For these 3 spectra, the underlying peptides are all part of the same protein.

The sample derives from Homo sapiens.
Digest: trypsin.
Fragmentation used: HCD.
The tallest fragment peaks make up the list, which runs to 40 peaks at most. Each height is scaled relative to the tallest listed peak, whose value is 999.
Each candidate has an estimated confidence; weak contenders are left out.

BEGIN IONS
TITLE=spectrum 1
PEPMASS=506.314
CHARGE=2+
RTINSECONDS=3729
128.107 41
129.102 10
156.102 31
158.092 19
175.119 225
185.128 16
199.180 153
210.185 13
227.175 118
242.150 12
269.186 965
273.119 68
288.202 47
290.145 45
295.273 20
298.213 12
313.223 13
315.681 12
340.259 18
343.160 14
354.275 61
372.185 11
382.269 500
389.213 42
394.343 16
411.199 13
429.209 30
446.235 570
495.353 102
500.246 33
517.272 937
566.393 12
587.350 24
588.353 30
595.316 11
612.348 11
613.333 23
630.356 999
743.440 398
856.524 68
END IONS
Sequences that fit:
1) [+42.0106]-LLLLAGVDR (0.99)
Fragment matches: 630.356: y6; 269.186: b2; 517.272: y5; 446.235: y4; 382.269: b3; 743.440: y7; 175.119: y1; 199.180: int LL-CO; 227.175: int LL; 495.353: b4; 273.119: y2-NH3; 856.524: y8; 354.275: a3; 290.145: y2; 389.213: y3; 128.107: a1; 500.246: y5-NH3; 156.102: b1; 429.209: y4-NH3; 613.333: y6-NH3; 158.092: y1-NH3; 340.259: int LLL; 185.128: int LA; 343.160: int AGVD; 242.150: int LAG; 315.681: y6(2+); 298.213: int LLA; 566.393: b5; 612.348: y6-H2O; 372.185: y3-NH3

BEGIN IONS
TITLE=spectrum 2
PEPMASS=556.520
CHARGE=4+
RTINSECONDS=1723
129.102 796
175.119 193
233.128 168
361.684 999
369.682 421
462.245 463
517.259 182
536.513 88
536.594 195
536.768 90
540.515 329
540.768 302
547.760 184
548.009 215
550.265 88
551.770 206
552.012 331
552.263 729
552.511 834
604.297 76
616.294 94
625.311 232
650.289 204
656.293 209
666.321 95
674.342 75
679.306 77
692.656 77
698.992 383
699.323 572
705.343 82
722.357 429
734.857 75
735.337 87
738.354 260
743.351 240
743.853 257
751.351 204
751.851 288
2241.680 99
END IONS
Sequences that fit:
1) KKEDDM[+15.9949]ETKKDHPYTWR (0.99)
Fragment matches: 361.684: y5(2+); 552.511: precursor-NH3(4+)+i; 129.102: b2(2+); 552.263: precursor-NH3(4+); 699.323: y16(3+)+i; 462.245: y3; 722.357: y5; 698.992: y16(3+); 552.012: precursor-H2O(4+); 540.515: precursor-CH4SO(4+); 540.768: precursor-CH4SO(4+)+i; 751.851: b12(2+)+i; 625.311: y4; 656.293: y15(3+); 551.770: y8(2+); 751.351: b12(2+); 536.594: y12(3+); 175.119: y1; 616.294: b5; 705.343: y5-NH3

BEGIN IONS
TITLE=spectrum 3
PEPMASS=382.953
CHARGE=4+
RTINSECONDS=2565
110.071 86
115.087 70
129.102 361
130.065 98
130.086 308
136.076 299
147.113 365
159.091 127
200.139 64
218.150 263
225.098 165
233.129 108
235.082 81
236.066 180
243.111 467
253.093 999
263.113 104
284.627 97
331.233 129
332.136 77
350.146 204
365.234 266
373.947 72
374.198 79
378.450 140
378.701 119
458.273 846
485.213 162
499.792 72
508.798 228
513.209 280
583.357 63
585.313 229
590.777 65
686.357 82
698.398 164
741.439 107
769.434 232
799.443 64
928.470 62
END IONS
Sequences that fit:
1) DHPYTWRIELAK (0.99)
Fragment matches: 253.093: b2; 458.273: y7(2+); 147.113: y1; 129.102: y1-H2O; 130.086: y1-NH3; 136.076: imm Y; 513.209: b4; 365.234: y6(2+); 218.150: y2; 585.313: int WRIE; 508.798: y8(2+); 350.146: b3; 225.098: a2; 485.213: a4; 378.450: precursor-H2O(4+); 331.233: y3; 159.091: imm W; 378.701: precursor-H2O(4+)+i; 110.071: imm H; 235.082: b2-H2O; 332.136: b3-H2O; 499.792: y8-H2O(2+); 590.777: b9-H2O(2+); 200.139: y2-H2O

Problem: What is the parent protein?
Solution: Protein phosphatase methylesterase 1 (PPME1, Q9Y570).

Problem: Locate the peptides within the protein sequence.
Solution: KKEDDMETKKDHPYTWR (272-288), DHPYTWRIELAK (282-293), LLLLAGVDR (317-325).

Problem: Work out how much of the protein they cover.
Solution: Coverage by residue: 31 of 386 (8%).